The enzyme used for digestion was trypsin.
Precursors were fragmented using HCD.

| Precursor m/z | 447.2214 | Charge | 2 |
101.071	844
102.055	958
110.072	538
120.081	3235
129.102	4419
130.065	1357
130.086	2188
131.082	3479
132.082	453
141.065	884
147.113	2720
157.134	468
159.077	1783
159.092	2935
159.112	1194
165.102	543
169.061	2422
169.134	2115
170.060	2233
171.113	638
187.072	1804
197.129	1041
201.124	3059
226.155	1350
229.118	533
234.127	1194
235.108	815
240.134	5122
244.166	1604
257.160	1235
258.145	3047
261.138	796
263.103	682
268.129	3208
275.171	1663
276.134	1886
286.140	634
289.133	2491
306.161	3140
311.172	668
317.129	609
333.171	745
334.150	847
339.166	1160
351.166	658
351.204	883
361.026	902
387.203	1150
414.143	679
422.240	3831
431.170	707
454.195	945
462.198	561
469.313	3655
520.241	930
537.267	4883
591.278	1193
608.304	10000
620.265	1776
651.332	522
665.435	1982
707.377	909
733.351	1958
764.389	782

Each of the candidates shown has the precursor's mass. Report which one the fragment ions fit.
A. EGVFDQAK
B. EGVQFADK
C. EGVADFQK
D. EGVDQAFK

C. Count of matched b and y ions: 6 for A, 7 for B, 9 for C and 6 for D.

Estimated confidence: 0.99
Fragment annotation: y5 = 608.304 | y4 = 537.267 | y1-H2O = 129.102 | y3 = 422.240 | imm. F = 120.081 | b3-H2O = 268.129 | a3 = 258.145 | y1 = 147.113 | b2-H2O = 169.061 | y1-NH3 = 130.086 | int(FQ) = 276.134 | b2 = 187.072 | a2 = 159.077 | y2 = 275.171 | y2-H2O = 257.160 | y5-NH3 = 591.278 | b4-H2O = 339.166 | a1 = 102.055 | b5-H2O = 454.195 | y4-NH3 = 520.241 | y6 = 707.377 | imm. Q = 101.071 | int(DF-CO) = 235.108 | y7 = 764.389 | int(DF) = 263.103 | int(VA) = 171.113 | b3 = 286.140 | int(ADFQ) = 462.198